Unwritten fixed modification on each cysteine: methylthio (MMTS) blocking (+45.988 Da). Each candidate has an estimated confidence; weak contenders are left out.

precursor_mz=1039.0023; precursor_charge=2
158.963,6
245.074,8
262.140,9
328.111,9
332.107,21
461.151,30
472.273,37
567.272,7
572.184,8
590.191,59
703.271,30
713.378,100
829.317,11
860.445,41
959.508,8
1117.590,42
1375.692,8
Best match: [Acetyl]-SSEDELGSIGTVFPGSPIDK
Conf.: 90%
Modified residues: acetylation on the N-terminus | Precursor error: +0.1 ppm | Explained intensity: 97% | Cleavages seen: 9 of 19 | Protein match: Ubiquitin carboxyl-terminal hydrolase 15 (UBP15, P50101) | Species: Saccharomyces cerevisiae | Observed mass: 2075.990 Da | Order taken from the database: S1-D4, G7-I9, G10-T11, P14-S16, P17-I18, D19-K20
Fragment annotation: 262.140 = y2 | 472.273 = y4 | 713.378 = y7 | 860.445 = y8 | 959.508 = y9 | 1117.590 = y11 | 461.151 = b4 | 590.191 = b5 | 703.271 = b6 | 328.111 = b3-H2O | 572.184 = b5-H2O | 829.317 = b8-H2O | 245.074 = ED internal | 332.107 = SED internal | 567.272 = PGSPID internal

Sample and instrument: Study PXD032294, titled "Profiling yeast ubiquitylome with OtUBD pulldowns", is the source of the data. Sample organism: Saccharomyces cerevisiae. Sample details: material: whole cell lysate, affinity pulldown eluate; medium: YPD; time: mid-exponential phase. Peptides were produced with trypsin as the protease. These spectra were measured on Q Exactive.